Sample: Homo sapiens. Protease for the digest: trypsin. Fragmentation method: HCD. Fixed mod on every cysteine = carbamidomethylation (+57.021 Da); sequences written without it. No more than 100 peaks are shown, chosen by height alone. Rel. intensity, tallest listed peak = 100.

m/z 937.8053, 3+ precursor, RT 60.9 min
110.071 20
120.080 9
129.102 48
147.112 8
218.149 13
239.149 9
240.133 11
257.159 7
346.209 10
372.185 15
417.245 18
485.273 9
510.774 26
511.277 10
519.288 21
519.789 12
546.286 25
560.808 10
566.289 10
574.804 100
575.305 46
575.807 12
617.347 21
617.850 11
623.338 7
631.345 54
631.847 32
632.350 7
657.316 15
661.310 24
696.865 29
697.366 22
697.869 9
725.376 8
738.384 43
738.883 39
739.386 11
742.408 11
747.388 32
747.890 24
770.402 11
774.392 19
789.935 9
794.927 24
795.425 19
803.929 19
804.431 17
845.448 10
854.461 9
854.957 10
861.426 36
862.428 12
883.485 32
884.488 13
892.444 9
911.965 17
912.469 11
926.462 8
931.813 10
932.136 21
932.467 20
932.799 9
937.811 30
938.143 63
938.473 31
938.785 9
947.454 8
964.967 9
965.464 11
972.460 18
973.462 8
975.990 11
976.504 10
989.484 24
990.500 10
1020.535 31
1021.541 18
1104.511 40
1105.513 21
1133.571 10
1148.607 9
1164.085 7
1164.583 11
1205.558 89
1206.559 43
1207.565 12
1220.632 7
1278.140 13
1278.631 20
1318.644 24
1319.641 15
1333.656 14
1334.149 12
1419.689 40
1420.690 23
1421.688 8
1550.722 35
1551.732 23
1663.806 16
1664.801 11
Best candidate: KQDIGDILHQIMTITDQSLDEAQAK, very high, 99%
Molecular formula: C119H199N33O43S
Source protein: Pre-B-cell leukemia transcription factor 3 (PBX3, P40426)
Protein positions: 43-67
Taxon: Homo sapiens
Neutral mass: 2810.394 Da
Order not fixed by the main ion series: K1-Q2, G5-D6
Peak assignments: H immonium at 110.071 | b2-H2O++ at 120.080 | y1-H2O at 129.102 | y1 at 147.112 | y2 at 218.149 | b2-H2O at 239.149 | b2-NH3 at 240.133 | b2 at 257.159 | y3 at 346.209 | b3 at 372.185 | y4 at 417.245 | b4 at 485.273 | b9++ at 510.774 | b9++ 13C at 511.277 | y5 at 546.286 | b10-NH3++ at 566.289 | b10++ at 574.804 | b10++ 13C at 575.305 | b10++ 13C2 at 575.807 | b11++ at 631.345 | b11++ 13C at 631.847 | b11++ 13C2 at 632.350 | b6 at 657.316 | y6 at 661.310 | b12++ at 696.865 | b12++ 13C at 697.366 | b12++ 13C2 at 697.869 | b13-H2O++ at 738.384 | b13-H2O++ 13C at 738.883 | b13-H2O++ 13C2 at 739.386 | a7 at 742.408 | b13++ at 747.388 | b13++ 13C at 747.890 | b7 at 770.402 | y7 at 774.392 | b14-H2O++ at 794.927 | b14-H2O++ 13C at 795.425 | b14++ at 803.929 | b14++ 13C at 804.431 | b15-H2O++ at 845.448 | b15++ at 854.461 | b15++ 13C at 854.957 | y8 at 861.426 | y8 13C at 862.428 | b8 at 883.485 | b8 13C at 884.488 | b16++ at 911.965 | b16++ 13C at 912.469 | precursor-H2O+++ at 931.813 | precursor-NH3+++ at 932.136 | precursor-NH3+++ 13C at 932.467 | precursor-NH3+++ 13C2 at 932.799 | precursor+++ at 937.811 | precursor+++ 13C at 938.143 | precursor+++ 13C2 at 938.473 | y17++ at 964.967 | y17++ 13C at 965.464 | y9-NH3 at 972.460 | y9-NH3 13C at 973.462 | b17++ at 975.990 | y9 at 989.484 | b9 at 1020.535 | b9 13C at 1021.541 | y10 at 1104.511 | y10 13C at 1105.513 | b20++ at 1133.571 | b10 at 1148.607 | y21++ at 1164.085 | y21++ 13C at 1164.583 | y11 at 1205.558 | y11 13C at 1206.559 | y11 13C2 at 1207.565 | y22++ at 1220.632 | y23++ at 1278.140 | y23++ 13C at 1278.631 | y12 at 1318.644 | y12 13C at 1319.641 | y24-NH3++ at 1333.656 | y24-NH3++ 13C at 1334.149 | y13 at 1419.689 | y13 13C at 1420.690 | y13 13C2 at 1421.688 | y14 at 1550.722 | y14 13C at 1551.732 | y15 at 1663.806 | y15 13C at 1664.801